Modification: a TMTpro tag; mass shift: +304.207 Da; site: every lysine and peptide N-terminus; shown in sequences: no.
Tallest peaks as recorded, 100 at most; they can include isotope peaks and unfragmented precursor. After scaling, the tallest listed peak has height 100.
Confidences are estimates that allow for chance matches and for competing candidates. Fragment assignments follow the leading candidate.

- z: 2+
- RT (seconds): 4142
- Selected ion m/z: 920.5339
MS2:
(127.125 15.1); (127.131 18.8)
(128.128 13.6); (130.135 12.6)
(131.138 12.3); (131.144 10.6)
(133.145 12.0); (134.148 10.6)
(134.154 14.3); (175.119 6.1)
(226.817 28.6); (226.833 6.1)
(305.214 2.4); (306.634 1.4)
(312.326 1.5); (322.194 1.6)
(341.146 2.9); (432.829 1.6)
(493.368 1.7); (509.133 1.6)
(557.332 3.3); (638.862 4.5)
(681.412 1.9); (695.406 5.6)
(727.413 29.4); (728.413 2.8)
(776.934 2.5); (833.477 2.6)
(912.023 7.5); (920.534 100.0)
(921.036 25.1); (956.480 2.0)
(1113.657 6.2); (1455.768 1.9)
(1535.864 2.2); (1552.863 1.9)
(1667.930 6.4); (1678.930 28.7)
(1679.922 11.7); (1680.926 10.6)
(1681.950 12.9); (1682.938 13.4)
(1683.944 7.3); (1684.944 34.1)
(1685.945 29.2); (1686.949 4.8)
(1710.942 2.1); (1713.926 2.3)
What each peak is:
tag reporter: 127.125
tag reporter: 127.131
tag reporter: 128.128
tag reporter: 130.135
tag reporter: 131.138
tag reporter: 131.144
tag reporter: 133.145
tag reporter: 134.148
tag reporter: 134.154
y1+: 175.119
tag ion: 305.214
b4++: 557.332
b5++: 638.862
b6++: 695.406
y5+: 727.413
y5+ M+1: 728.413
b7++: 776.934
b8++: 833.477
precursor-NH3++: 912.023
precursor++: 920.534
precursor++ M+1: 921.036
y7+: 956.480
b4+: 1113.657
b7+: 1552.863
Leading candidate: FKNDYLYLR
Assignment confidence: very strong
Also possible: none in contention
PTMs: only the fixed ones
Calculated monoisotopic mass: 1839.0540 Da
Precursor mass error: -0.4 ppm
Explained intensity: 60%
Bond coverage: 6 of 8
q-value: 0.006

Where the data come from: Sampled organism(s): Bdellovibrio bacteriovorus HD100. Experimental condition: strain: HD100 and K-12 MG1655; material: cell pellet; genotype: wild type; medium: Ca/HEPES buffer. Proteins were cut into peptides with trypsin. Instrument used: Orbitrap Fusion Lumos.